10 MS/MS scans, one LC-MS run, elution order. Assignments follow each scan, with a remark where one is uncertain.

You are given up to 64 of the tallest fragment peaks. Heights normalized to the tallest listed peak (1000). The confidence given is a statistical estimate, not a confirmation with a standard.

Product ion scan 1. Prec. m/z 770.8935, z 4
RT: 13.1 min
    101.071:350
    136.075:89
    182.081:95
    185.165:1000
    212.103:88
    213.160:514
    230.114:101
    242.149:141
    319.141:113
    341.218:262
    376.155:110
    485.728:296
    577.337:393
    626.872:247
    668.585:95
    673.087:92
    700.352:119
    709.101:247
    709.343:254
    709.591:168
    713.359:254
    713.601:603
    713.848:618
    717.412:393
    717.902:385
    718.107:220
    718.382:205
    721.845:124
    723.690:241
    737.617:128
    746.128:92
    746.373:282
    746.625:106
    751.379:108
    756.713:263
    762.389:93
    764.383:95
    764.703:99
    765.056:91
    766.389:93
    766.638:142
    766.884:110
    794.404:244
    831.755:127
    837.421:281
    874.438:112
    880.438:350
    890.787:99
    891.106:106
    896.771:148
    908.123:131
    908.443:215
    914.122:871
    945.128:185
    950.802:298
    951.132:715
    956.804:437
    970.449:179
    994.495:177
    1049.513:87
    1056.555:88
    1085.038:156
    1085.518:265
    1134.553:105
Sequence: VLQTEELVANKQQRETKN[+0.9840]SHQNKGHY
Assignment confidence: 35%
Close rivals: VLQTEELVAN[+0.9840]KQQRETKNSHQNKGHY, probability 35%; VLQTEELVANKQQ[+0.9840]RETKNSHQNKGHY, probability 15%; VLQTEELVANKQ[+0.9840]QRETKNSHQNKGHY, probability 15%
The fragments leave the site open.
Species: Homo sapiens; Measured neutral mass: 3079.545 Da
Peak assignments, taking the likeliest candidate: 101.071: Imm-Q | 136.075: Imm-Y | 182.081: y(1)+ | 185.165: a(2)+ | 212.103: int(QT-H2O) | 213.160: b(2)+ | 230.114: int(QT) | 242.149: int(LQ) | 319.141: y(2)+ | 341.218: b(3)+ | 485.728: y(8)++ | 700.352: b(6)+ | 723.690: y(18)+++ | 746.128: y(25)++++ | 746.373: y(25)++++ iso1 | 746.625: y(25)++++ iso2 | 756.713: y(19)+++ | 766.389: precursor-H2O++++ | 766.638: precursor-NH3++++ | 766.884: precursor-NH3++++ iso1 | 794.404: y(20)+++ | 837.421: y(21)+++ | 880.438: y(22)+++ | 914.122: y(23)+++ | 956.804: y(24)+++ | 970.449: y(8)+ | 994.495: y(25)+++ | 1049.513: y(17)++ | 1085.038: y(18)++ | 1134.553: y(19)++

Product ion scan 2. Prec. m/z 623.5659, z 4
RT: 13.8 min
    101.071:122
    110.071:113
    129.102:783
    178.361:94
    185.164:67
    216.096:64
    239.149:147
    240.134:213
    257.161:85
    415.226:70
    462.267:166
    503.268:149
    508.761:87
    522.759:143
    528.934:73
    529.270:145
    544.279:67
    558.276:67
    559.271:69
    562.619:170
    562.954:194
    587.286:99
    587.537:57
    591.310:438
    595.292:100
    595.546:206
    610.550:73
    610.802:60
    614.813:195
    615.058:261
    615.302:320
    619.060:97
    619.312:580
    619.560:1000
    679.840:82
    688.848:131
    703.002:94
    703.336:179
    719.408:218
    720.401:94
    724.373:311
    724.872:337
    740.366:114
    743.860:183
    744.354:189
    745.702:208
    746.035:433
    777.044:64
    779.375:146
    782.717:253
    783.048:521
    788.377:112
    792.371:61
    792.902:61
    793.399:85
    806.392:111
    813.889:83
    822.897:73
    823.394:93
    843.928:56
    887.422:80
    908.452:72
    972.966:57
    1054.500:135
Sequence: KQKC[+57.0215]EETHAELEASQKESRSL as its M+3 isotope
Assignment confidence: 90%
Species: Homo sapiens; Measured neutral mass: 2490.234 Da (M+3 peak)
Peak assignments: 101.071: Imm-Q | 110.071: Imm-H | 239.149: b(2)-H2O+ | 240.134: b(2)-NH3+ | 257.161: b(2)+ | 415.226: y(7)-H2O++ | 462.267: y(4)+ | 503.268: y(9)++ | 528.934: y(14)+++ | 529.270: y(14)+++ iso1 | 562.619: y(15)+++ | 562.954: y(15)+++ iso1 | 591.310: y(5)+ | 688.848: y(12)++ | 719.408: y(6)+ | 724.373: y(13)++ | 724.872: y(13)++ iso1 | 792.902: y(14)++ | 793.399: y(14)++ iso1

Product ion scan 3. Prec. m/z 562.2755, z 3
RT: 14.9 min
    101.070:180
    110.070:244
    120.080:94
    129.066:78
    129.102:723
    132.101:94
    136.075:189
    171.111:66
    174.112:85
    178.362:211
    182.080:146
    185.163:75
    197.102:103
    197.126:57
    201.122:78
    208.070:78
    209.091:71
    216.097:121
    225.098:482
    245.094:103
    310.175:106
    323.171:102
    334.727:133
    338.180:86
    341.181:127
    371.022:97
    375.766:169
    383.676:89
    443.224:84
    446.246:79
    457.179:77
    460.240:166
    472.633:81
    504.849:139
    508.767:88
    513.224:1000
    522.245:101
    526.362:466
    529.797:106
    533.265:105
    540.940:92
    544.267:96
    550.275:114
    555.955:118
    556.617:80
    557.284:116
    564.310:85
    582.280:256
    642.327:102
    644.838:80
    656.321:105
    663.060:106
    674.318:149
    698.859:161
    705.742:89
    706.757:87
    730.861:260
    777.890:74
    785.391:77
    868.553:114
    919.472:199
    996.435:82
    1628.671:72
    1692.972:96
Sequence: SHLGRPDGVPM[+15.9949]PDKY
Assignment confidence: 99%
Error: +0.5 ppm; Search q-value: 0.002; Measured neutral mass: 1683.805 Da
Peak assignments: 110.070: Imm-H | 136.075: Imm-Y | 182.080: y(1)+ | 197.102: a(2)+ | 225.098: b(2)+ | 310.175: y(2)+ | 338.180: b(3)+ | 341.181: int(PDK) | 383.676: y(6)++ | 460.240: b(9)++ | 508.767: b(10)++ | 533.265: y(14)+++ | 540.940: precursor-CH4SO+++ | 582.280: b(11)++ | 674.318: y(12)++ | 698.859: y(13)-CH4SO++ | 730.861: y(13)++ | 919.472: b(9)+

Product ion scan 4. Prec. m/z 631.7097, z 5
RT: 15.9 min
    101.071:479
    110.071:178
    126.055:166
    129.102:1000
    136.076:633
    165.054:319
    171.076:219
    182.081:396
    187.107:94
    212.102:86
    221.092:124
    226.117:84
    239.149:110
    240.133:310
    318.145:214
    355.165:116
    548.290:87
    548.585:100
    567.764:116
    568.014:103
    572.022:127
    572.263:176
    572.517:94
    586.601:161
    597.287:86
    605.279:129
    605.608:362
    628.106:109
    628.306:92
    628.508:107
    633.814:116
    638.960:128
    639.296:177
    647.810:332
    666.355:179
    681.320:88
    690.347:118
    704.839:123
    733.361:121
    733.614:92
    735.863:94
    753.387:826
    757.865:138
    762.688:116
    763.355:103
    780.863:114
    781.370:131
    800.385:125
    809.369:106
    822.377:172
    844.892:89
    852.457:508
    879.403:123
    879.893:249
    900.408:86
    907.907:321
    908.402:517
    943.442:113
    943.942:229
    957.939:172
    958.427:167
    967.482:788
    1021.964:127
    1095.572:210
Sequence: QSSSTEERRLHYGEN[+0.9840]GVQKDVSQRSIY
Assignment confidence: 50%
Close rivals: QSSSTEERRLHYGENGVQ[+0.9840]KDVSQRSIY, probability 5%
The fragments leave the site open.
Measured neutral mass: 3153.512 Da
Peak assignments, taking the likeliest candidate: 101.071: a(1)+ | 110.071: Imm-H | 136.076: Imm-Y | 182.081: y(1)+ | 187.107: int(VS) | 221.092: int(YG) | 548.290: y(9)++ | 628.106: precursor-H2O^5 | 628.306: precursor-NH3^5 | 628.508: precursor-NH3^5 iso1 | 647.810: b(11)-NH3++ | 666.355: y(5)+ | 753.387: y(6)+ | 822.377: b(14)-NH3++ | 852.457: y(7)+ | 879.403: b(15)-H2O++ | 879.893: b(15)-NH3++ | 907.907: b(16)-H2O++ | 908.402: b(16)-NH3++ | 957.939: b(17)-NH3++ | 967.482: y(8)+ | 1021.964: b(18)-NH3++ | 1095.572: y(9)+

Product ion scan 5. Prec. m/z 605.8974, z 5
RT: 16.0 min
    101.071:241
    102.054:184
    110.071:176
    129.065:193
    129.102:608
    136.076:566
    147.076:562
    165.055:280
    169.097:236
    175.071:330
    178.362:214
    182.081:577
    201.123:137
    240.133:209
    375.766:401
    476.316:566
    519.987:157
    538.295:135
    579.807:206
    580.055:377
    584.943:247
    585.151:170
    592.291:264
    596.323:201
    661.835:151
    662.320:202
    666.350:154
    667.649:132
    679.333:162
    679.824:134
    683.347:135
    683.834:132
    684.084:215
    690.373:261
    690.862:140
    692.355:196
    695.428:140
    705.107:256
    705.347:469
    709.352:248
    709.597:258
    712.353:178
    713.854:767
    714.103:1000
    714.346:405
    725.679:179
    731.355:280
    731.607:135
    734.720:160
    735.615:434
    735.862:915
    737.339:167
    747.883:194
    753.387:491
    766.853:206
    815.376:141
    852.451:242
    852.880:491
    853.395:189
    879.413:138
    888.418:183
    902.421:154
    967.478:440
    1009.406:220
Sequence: SSSTEERRLHYGENGVQKDVSQRSIY
Assignment confidence: 90%
Error: -4.7 ppm; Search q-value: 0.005; Species: Homo sapiens; Measured neutral mass: 3024.451 Da
Peak assignments: 101.071: Imm-Q | 102.054: Imm-E | 110.071: Imm-H | 136.076: Imm-Y | 147.076: a(2)+ | 175.071: b(2)+ | 182.081: y(1)+ | 538.295: y(4)+ | 592.291: b(10)++ | 666.350: y(5)+ | 690.373: y(12)++ | 753.387: y(6)+ | 766.853: b(13)++ | 852.451: y(7)+ | 967.478: y(8)+

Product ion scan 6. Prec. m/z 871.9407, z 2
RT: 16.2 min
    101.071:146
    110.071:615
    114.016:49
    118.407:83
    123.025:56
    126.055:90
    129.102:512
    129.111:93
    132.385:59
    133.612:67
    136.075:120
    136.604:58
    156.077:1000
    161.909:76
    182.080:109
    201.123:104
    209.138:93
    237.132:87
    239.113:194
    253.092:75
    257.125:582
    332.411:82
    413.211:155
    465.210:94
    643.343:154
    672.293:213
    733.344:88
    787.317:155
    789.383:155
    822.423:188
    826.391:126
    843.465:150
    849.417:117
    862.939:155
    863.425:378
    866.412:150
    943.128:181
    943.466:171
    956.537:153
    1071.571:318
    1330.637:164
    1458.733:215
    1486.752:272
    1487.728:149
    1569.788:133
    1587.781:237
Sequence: ASGRTTGIVLDSGDGVTH
Assignment confidence: 85%
Error: +4.2 ppm; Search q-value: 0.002; Measured neutral mass: 1741.867 Da
Peak assignments: 110.071: Imm-H | 129.111: Imm-R | 156.077: y(1)+ | 201.123: int(VT) | 239.113: y(2)-H2O+ | 257.125: y(2)+ | 413.211: y(4)+ | 672.293: y(7)+ | 787.317: y(8)+ | 843.465: b(9)+ | 862.939: precursor-H2O++ | 863.425: precursor-NH3++ | 956.537: b(10)+ | 1071.571: b(11)+ | 1330.637: b(14)+ | 1486.752: b(16)+ | 1569.788: b(17)-H2O+ | 1587.781: b(17)+

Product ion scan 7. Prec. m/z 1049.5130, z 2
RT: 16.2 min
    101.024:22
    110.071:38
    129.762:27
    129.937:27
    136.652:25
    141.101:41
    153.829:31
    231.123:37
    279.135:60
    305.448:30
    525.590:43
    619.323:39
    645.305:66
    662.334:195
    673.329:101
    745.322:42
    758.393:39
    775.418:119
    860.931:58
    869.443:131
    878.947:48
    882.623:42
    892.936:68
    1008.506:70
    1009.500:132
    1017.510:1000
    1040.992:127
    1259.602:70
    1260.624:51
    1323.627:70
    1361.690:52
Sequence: RRSFDIPPPPM[+15.9949]DEKHPY
Assignment confidence: 75%
Measured neutral mass: 2097.011 Da
Peak assignments: 110.071: Imm-H | 279.135: y(2)+ | 645.305: b(5)-NH3+ | 662.334: b(5)+ | 673.329: y(5)+ | 758.393: b(6)-NH3+ | 775.418: b(6)+ | 1017.510: precursor-CH4SO++ | 1040.992: precursor-NH3++ | 1259.602: y(11)-CH4SO+ | 1361.690: b(12)-CH4SO+

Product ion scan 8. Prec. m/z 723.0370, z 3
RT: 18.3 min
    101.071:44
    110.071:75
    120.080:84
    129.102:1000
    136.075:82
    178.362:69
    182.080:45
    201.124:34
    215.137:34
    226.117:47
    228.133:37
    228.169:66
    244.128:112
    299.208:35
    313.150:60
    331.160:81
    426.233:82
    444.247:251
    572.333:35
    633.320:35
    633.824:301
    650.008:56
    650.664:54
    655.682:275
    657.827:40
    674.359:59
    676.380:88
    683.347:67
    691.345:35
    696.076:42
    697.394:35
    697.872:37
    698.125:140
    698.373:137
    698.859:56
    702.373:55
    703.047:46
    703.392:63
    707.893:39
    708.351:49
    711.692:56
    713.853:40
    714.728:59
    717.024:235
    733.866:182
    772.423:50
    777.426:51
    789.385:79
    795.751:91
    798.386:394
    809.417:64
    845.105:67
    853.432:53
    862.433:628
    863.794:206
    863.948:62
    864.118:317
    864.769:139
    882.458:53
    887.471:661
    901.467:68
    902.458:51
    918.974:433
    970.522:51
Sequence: SDKLKEAETRAEFAERSVT
Assignment confidence: 90%
Error: -1.2 ppm; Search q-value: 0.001; Species: Homo sapiens; Measured neutral mass: 2166.089 Da
Peak assignments: 120.080: Imm-F | 201.124: y(2)-H2O+ | 313.150: b(3)-H2O+ | 331.160: b(3)+ | 426.233: b(4)-H2O+ | 444.247: b(4)+ | 572.333: b(5)+ | 633.824: y(11)++ | 655.682: y(17)+++ | 717.024: precursor-H2O+++ | 733.866: y(13)++ | 772.423: b(7)+ | 789.385: y(14)-H2O++ | 798.386: y(14)++ | 809.417: y(7)+ | 853.432: b(15)++ | 862.433: y(15)++ | 901.467: b(8)+ | 918.974: y(16)++

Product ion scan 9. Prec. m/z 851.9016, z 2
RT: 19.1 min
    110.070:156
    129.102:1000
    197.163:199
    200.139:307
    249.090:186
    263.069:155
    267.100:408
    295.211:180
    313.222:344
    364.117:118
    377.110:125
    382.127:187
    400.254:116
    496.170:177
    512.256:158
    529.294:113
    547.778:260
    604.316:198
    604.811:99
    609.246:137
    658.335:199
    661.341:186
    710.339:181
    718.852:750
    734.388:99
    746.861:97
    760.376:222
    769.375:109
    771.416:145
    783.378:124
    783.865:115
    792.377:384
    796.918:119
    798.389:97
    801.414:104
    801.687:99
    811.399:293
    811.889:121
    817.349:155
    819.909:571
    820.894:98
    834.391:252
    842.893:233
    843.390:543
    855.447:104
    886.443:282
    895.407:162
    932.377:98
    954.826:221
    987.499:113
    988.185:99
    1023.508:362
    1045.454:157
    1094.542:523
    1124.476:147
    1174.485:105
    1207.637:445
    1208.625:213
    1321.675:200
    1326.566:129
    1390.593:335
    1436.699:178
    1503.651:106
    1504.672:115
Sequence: KAISEELDHALNDM[+15.9949]T
Assignment confidence: 99%
Error: +0.4 ppm; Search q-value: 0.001; Measured neutral mass: 1701.789 Da
Peak assignments: 110.070: Imm-H | 200.139: b(2)+ | 249.090: y(2)-H2O+ | 263.069: int(DM[+15.9949]) | 267.100: y(2)+ | 295.211: b(3)-H2O+ | 313.222: b(3)+ | 364.117: y(3)-H2O+ | 377.110: int(NDM[+15.9949]) | 382.127: y(3)+ | 400.254: b(4)+ | 496.170: y(4)+ | 512.256: b(9)++ | 529.294: b(5)+ | 547.778: b(10)++ | 604.316: b(11)++ | 609.246: y(5)+ | 658.335: b(6)+ | 661.341: b(12)++ | 710.339: b(13)-NH3++ | 718.852: b(13)++ | 771.416: b(7)+ | 783.378: b(14)-H2O++ | 783.865: b(14)-NH3++ | 792.377: b(14)++ | 817.349: y(7)+ | 842.893: precursor-H2O++ | 843.390: precursor-NH3++ | 886.443: b(8)+ | 932.377: y(8)+ | 1023.508: b(9)+ | 1045.454: y(9)+ | 1094.542: b(10)+ | 1174.485: y(10)+ | 1207.637: b(11)+ | 1321.675: b(12)+ | 1390.593: y(12)+ | 1436.699: b(13)+ | 1503.651: y(13)+

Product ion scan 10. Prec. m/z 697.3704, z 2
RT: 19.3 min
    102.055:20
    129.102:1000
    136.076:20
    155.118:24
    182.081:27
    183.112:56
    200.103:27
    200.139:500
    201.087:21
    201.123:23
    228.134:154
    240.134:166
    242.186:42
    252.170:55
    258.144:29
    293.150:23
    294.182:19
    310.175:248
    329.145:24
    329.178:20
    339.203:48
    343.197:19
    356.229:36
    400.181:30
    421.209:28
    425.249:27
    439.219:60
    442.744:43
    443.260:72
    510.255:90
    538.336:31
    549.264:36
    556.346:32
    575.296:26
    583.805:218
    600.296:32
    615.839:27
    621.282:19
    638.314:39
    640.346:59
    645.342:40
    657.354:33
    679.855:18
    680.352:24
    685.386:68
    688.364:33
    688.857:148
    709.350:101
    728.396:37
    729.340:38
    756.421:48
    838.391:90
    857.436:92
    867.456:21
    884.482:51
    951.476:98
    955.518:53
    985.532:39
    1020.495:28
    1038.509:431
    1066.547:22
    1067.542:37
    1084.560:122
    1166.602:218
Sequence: NLKSLEAQAEKY
Assignment confidence: 99%
Error: +1.0 ppm; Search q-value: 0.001; Measured neutral mass: 1392.726 Da
Peak assignments: 102.055: Imm-E | 136.076: Imm-Y | 182.081: y(1)+ | 183.112: int(SL-H2O) | 200.103: int(AQ) | 200.139: a(2)+ | 201.087: int(EA) | 201.123: int(SL) | 228.134: b(2)+ | 240.134: int(EK-H2O) | 242.186: int(LK) | 258.144: int(EK) | 293.150: y(2)-NH3+ | 310.175: y(2)+ | 329.145: int(EAQ) | 329.178: int(AEK) | 339.203: b(3)-NH3+ | 343.197: b(6)++ | 356.229: b(3)+ | 400.181: int(EAQA) | 421.209: y(3)-H2O+ | 425.249: b(4)-H2O+ | 439.219: y(3)+ | 442.744: b(8)++ | 443.260: b(4)+ | 510.255: y(4)+ | 538.336: b(5)-H2O+ | 556.346: b(5)+ | 575.296: y(10)-NH3++ | 583.805: y(10)++ | 621.282: y(5)-NH3+ | 638.314: y(5)+ | 640.346: y(11)++ | 685.386: b(6)+ | 688.364: precursor-H2O++ | 688.857: precursor-NH3++ | 709.350: y(6)+ | 756.421: b(7)+ | 838.391: y(7)+ | 867.456: b(8)-NH3+ | 884.482: b(8)+ | 951.476: y(8)+ | 955.518: b(9)+ | 1020.495: y(9)-H2O+ | 1038.509: y(9)+ | 1066.547: b(10)-H2O+ | 1067.542: b(10)-NH3+ | 1084.560: b(10)+ | 1166.602: y(10)+

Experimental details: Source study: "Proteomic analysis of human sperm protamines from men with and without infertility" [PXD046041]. The origin of the sample is Homo sapiens. Hypotonic sperm lysis, reduction/alkylation, HCl acid extraction and TCA precipitation of protamines; SDS-PAGE protamine 1/2 bands digested with trypsin, chymotrypsin or elastase; nanoLC C18 30 min gradient, Orbitrap Fusion Lumos data-dependent MS/MS. Experimental condition: material: sperm; extract: acid-extracted protamines, gel bands of protamine 1 and 2. The protease here was chymotrypsin. Instrument used: Orbitrap Fusion Lumos.